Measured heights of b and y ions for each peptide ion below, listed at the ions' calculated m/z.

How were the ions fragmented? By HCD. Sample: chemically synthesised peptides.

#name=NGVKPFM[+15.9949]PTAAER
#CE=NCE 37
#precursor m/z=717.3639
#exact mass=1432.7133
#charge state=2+
172.0717 | 100 [b2]
175.1190 | 30 [y1]
271.1401 | 79 [b3]
304.1616 | 18 [y2]
446.2358 | 9 [y4]
518.2501 | 9 [y9²⁺]
582.2975 | 18 [y10²⁺]
644.3362 | 52 [y6]
938.4400 | 9 [y8]
1035.4928 | 55 [y9]

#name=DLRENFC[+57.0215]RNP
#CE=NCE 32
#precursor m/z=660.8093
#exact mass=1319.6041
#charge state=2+
116.0706 | 12 [y1]
229.1183 | 3 [b2]
230.1135 | 2 [y2]
385.2194 | 3 [b3]
386.2146 | 2 [y3]
514.2620 | 2 [b4]
546.2562 | 18 [b8²⁺]
546.7538 | 9 [y8²⁺]
603.2958 | 100 [y9²⁺]
628.3049 | 2 [b5]
693.3137 | 2 [y5]
775.3734 | 3 [b6]
807.3566 | 4 [y6]
935.4040 | 2 [b7]
936.3992 | 6 [y7]

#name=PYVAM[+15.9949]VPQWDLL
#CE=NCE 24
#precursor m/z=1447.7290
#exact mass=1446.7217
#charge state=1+
360.1918 | 3 [b3]
431.2289 | 2 [b4]
578.2643 | 16 [b5]
677.3327 | 100 [b6]
771.4036 | 87 [y6]
774.3855 | 2 [b7]
870.4720 | 12 [y7]
902.4440 | 11 [b8]
1017.5074 | 7 [y8]
1088.5444 | 28 [y9]
1187.6129 | 3 [y10]
1203.5503 | 25 [b10]
1316.6344 | 32 [b11]

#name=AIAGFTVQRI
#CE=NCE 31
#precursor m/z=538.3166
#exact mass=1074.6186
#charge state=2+
132.1019 | 1 [y1]
185.1284 | 48 [b2]
256.1656 | 9 [b3]
288.2030 | 5 [y2]
313.1870 | 5 [b4]
382.2267 | 5 [y6²⁺]
416.2616 | 13 [y3]
446.2560 | 2 [y8²⁺]
460.2554 | 2 [b5]
472.7693 | 1 [b9²⁺]
515.3300 | 15 [y4]
561.3031 | 1 [b6]
616.3777 | 37 [y5]
763.4461 | 15 [y6]
820.4676 | 49 [y7]
891.5047 | 100 [y8]

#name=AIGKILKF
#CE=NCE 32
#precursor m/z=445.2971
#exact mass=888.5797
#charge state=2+
166.0863 | 68 [y1]
185.1284 | 38 [b2]
294.1812 | 51 [y2]
353.2365 | 16 [y6²⁺]
370.2449 | 11 [b4]
407.2653 | 27 [y3]
409.7786 | 23 [y7²⁺]
483.3289 | 33 [b5]
520.3494 | 14 [y4]
596.4130 | 18 [b6]
705.4658 | 100 [y6]

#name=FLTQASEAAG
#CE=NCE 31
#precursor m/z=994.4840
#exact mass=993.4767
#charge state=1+
218.1135 | 8 [y3]
261.1598 | 100 [b2]
362.2074 | 39 [b3]
434.1881 | 7 [y5]
490.2660 | 35 [b4]
505.2253 | 7 [y6]
561.3031 | 72 [b5]
633.2839 | 6 [y7]
648.3351 | 15 [b6]
777.3777 | 18 [b7]
848.4149 | 22 [b8]
919.4520 | 6 [b9]

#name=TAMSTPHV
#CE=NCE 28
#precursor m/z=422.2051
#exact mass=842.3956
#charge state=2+
118.0863 | 19 [y1]
173.0921 | 66 [b2]
255.1452 | 16 [y2]
304.1326 | 3 [b3]
336.1627 | 7 [y6²⁺]
352.1979 | 85 [y3]
371.6812 | 1 [y7²⁺]
453.2456 | 8 [y4]
540.2776 | 51 [y5]
671.3181 | 100 [y6]
742.3552 | 19 [y7]

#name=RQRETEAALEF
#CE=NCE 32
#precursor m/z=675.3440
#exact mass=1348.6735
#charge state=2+
166.0863 | 15 [y1]
285.1670 | 5 [b2]
295.1288 | 4 [y2]
400.7041 | 25 [b6²⁺]
436.2227 | 11 [b7²⁺]
441.2681 | 5 [b3]
471.7412 | 36 [b8²⁺]
528.2833 | 32 [b9²⁺]
592.8046 | 100 [b10²⁺]
942.4752 | 4 [b8]
1193.5797 | 8 [y10]

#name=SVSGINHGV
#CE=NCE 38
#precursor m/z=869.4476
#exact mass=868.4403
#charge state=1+
187.1077 | 46 [b2]
274.1397 | 5 [b3]
312.1666 | 100 [y3]
331.1612 | 20 [b4]
426.2096 | 34 [y4]
444.2453 | 10 [b5]
683.3471 | 12 [y7]
695.3471 | 9 [b7]
752.3686 | 8 [b8]

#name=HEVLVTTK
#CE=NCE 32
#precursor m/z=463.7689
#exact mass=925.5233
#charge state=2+
147.1128 | 62 [y1]
248.1605 | 59 [y2]
267.1088 | 100 [b2]
340.1923 | 2 [b6²⁺]
349.2082 | 60 [y3]
366.1772 | 65 [b3]
448.2766 | 23 [y4]
479.2613 | 88 [b4]
561.3607 | 20 [y5]
578.3297 | 54 [b5]
660.4291 | 55 [y6]
679.3774 | 16 [b6]
780.4250 | 3 [b7]
789.4716 | 56 [y7]